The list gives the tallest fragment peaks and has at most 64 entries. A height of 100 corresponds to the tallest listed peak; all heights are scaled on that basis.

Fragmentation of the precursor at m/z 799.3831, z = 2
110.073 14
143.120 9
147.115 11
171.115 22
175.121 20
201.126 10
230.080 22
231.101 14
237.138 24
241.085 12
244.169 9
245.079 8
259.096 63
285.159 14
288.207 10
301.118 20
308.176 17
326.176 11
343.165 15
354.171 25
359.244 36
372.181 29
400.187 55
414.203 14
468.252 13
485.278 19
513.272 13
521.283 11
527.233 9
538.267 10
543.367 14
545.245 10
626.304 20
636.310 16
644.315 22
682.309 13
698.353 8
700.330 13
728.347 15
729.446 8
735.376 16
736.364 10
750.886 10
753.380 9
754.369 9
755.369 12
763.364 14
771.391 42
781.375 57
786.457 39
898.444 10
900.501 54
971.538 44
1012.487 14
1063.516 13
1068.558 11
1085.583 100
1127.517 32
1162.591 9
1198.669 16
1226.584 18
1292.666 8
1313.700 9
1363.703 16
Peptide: EEIVDNVYDQM(+15.99)VK, 99%
Calculated mass: 1596.7341 Da
Precursor error: +11.0 ppm
Explained intensity: 34%
Cleavages seen: 9 of 12
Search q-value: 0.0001
Protein: Alpha-galactosidase (KII88_02205, A0AB35FY71)
Protein's organism: Leuconostoc gelidum
Fragment annotation: y1 at 147.115; y4 at 521.283; y5 at 636.310; y6 2+ at 400.187; y7 at 898.444; y8 at 1012.487; y9 at 1127.517; y10 at 1226.584; b2 at 259.096; b3 at 372.181; b6 at 700.330; y6-CH4SO at 735.376; y9-CH4SO at 1063.516; y10-CH4SO at 1162.591; b2-H2O at 241.085; b3-H2O at 354.171; b6-H2O at 682.309; b7-H2O at 781.375; a2 at 231.101

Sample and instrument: Experimental condition: material: bacterial cells; medium: meat simulation medium; time: exponential growth phase. Peptides were generated by digestion with trypsin. Fragmentation was carried out by HCD, with Q Exactive HF-X as the instrument.